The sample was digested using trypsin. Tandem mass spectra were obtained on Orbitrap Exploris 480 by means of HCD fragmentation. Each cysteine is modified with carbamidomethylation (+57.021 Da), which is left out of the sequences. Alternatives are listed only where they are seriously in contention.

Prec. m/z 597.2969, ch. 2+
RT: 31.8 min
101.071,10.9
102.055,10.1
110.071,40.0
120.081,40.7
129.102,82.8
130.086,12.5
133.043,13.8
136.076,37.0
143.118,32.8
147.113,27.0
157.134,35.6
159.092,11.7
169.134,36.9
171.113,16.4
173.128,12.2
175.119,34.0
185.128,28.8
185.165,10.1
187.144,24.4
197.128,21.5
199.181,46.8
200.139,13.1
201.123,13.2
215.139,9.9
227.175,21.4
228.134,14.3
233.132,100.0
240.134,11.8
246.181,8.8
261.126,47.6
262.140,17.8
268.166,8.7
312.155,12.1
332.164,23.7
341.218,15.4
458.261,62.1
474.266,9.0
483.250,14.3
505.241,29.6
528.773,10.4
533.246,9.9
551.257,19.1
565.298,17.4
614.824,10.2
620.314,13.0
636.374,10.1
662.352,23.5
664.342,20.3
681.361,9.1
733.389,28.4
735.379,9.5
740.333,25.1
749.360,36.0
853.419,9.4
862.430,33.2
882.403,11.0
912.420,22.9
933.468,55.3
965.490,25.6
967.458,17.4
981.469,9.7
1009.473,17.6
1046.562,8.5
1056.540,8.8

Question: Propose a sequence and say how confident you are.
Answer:
* M[Oxidation]LAEAGFPVDK | 0.99

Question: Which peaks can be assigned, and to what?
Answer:
y1 147.113
y2 262.140
y4 458.261
y6 662.352
y7 733.389
y8 862.430
y9 933.468
y10 1046.562
b2 261.126
b3 332.164
y1-H2O 129.102
y1-NH3 130.086
b2-CH4SO 197.128
b3-CH4SO 268.166
a2 233.132
p-CH4SO++ 565.298
int. PVD 312.155
immonium E 102.055
immonium F 120.081

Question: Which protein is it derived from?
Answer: Pseudouridine synthase (C0Q92_26205, D6BBH0, Streptomyces albidoflavus), residues 305 to 315 (other genes whose proteins hold it: 1).